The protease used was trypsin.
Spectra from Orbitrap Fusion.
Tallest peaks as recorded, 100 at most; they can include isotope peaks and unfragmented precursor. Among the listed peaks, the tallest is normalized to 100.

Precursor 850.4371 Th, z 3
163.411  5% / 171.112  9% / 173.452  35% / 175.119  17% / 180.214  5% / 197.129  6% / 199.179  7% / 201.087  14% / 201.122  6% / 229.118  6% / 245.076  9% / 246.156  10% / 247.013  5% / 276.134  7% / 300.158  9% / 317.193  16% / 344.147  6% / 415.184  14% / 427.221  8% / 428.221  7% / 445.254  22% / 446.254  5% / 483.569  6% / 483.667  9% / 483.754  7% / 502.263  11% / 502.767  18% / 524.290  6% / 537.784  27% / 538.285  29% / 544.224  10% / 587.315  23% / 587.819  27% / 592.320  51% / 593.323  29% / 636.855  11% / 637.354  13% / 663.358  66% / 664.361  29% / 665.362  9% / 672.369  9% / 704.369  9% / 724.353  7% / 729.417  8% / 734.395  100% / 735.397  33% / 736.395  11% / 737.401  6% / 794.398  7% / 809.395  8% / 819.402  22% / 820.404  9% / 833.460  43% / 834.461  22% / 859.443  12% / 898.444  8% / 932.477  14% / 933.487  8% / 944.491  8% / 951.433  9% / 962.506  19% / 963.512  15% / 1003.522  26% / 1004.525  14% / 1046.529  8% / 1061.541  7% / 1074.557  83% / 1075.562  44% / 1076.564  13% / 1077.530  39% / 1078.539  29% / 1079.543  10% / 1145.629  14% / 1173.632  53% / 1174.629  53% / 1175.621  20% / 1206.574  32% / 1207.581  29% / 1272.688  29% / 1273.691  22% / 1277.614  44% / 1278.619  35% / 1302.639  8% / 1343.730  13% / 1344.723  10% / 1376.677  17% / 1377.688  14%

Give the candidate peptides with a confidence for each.
* VRLYGDDIAAVVAEDEVAAFQAAR (99%)

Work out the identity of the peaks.
* 171.112 = int(AV)
* 175.119 = y1
* 201.087 = int(AE)
* 201.122 = int(DI-28)
* 229.118 = int(DI)
* 245.076 = int(ED)
* 246.156 = y2
* 276.134 = int(FQ)
* 300.158 = int(DIA)
* 317.193 = y3
* 344.147 = int(DDI)
* 415.184 = int(DDIA)
* 445.254 = y4
* 446.254 = y4 iso1
* 502.263 = b9^2+
* 537.784 = b10^2+
* 538.285 = b10^2+ iso1
* 587.315 = b11^2+
* 587.819 = b11^2+ iso1
* 592.320 = y5
* 593.323 = y5 iso1
* 636.855 = b12^2+
* 637.354 = b12^2+ iso1
* 663.358 = y6
* 664.361 = y6 iso1
* 665.362 = y6 iso2
* 672.369 = b13^2+
* 704.369 = b6
* 734.395 = y7
* 735.397 = y7 iso1
* 736.395 = y7 iso2
* 737.401 = y7 iso3
* 794.398 = b15^2+
* 819.402 = b7
* 820.404 = b7 iso1
* 833.460 = y8
* 834.461 = y8 iso1
* 932.477 = b8
* 933.487 = b8 iso1
* 944.491 = y9-18
* 962.506 = y9
* 963.512 = y9 iso1
* 1003.522 = b9
* 1004.525 = b9 iso1
* 1074.557 = b10
* 1075.562 = b10 iso1
* 1076.564 = b10 iso2
* 1077.530 = y10
* 1078.539 = y10 iso1
* 1079.543 = y10 iso2
* 1145.629 = a11
* 1173.632 = b11
* 1174.629 = b11 iso1
* 1206.574 = y11
* 1207.581 = y11 iso1
* 1272.688 = b12
* 1273.691 = b12 iso1
* 1277.614 = y12
* 1278.619 = y12 iso1
* 1343.730 = b13
* 1344.723 = b13 iso1
* 1376.677 = y13
* 1377.688 = y13 iso1

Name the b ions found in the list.
b6, b7, b8, b9, b10, b11, b12, b13 and b15.

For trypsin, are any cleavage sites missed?
Missed after R2; count 1.

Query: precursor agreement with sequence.
We calculate m/z 850.4380, so the error is -1.1 ppm.